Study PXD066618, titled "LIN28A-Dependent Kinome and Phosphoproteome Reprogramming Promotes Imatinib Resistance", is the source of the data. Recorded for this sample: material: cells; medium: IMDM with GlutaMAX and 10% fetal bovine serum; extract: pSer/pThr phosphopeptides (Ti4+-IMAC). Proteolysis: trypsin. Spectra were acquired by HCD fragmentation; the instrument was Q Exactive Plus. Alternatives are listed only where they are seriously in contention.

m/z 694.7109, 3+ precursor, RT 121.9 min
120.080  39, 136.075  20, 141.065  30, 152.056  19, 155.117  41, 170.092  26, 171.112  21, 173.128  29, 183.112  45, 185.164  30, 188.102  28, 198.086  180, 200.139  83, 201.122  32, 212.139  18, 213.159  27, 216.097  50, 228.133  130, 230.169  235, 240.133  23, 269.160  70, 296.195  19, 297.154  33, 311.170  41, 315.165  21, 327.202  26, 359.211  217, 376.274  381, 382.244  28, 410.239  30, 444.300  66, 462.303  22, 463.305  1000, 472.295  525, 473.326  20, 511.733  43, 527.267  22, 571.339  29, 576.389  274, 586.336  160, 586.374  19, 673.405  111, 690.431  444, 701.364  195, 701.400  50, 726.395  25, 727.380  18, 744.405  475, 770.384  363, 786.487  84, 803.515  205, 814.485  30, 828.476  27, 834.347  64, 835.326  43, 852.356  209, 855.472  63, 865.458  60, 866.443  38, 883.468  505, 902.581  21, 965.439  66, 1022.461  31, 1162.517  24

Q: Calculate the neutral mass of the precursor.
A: Evaluating 3 × (m/z − 1.00728) gives 2081.111 Da.

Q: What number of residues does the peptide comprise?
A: Length: 15 residues.

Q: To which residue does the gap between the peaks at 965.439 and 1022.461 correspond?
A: Difference 57.022, in line with glycine (G) (residue mass 57.021).

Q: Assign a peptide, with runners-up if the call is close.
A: [TMT6plex]-EINDC[Trioxidation]IGGTVLNISK[TMT6plex]
Conf.: very likely

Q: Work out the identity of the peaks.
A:
* 376.274 = y(1) +K[TMT6plex]
* 463.305 = y(2) +S
* 576.389 = y(3) +I
* 690.431 = y(4) +N
* 803.515 = y(5) +L
* 902.581 = y(6) +V
* 359.211 = b(1) +[TMT6plex]-E
* 472.295 = b(2) +I
* 586.336 = b(3) +N
* 701.364 = b(4) +D
* 852.356 = b(5) +C[Trioxidation]
* 965.439 = b(6) +I
* 1022.461 = b(7) +G
* 673.405 = y(4)-NH3
* 786.487 = y(5)-NH3
* 834.347 = b(5)-H2O
* 835.326 = b(5)-NH3
* 1162.517 = b(9)-H2O
* 444.300 = a(2)
* 171.112 = internal IG
* 173.128 = internal TV-CO
* 183.112 = internal TV-H2O
* 185.164 = internal VL-CO
* 198.086 = internal GGT-H2O
* 200.139 = internal IN-CO
* 201.122 = internal TV
* 213.159 = internal VL
* 216.097 = internal GGT
* 228.133 = internal IN
* 297.154 = internal NIS-H2O
* 315.165 = internal NIS
* 327.202 = internal VLN
* 230.169 = cleaved tag

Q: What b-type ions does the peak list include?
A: b1, b2, b3, b4, b5, b6 and b7.

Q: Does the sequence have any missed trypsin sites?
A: No missed sites.

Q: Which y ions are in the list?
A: y1, y2, y3, y4, y5 and y6.

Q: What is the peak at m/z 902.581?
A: At m/z 902.581: y(6), corresponding to the last 6 residues (VLNISK), charge 1+.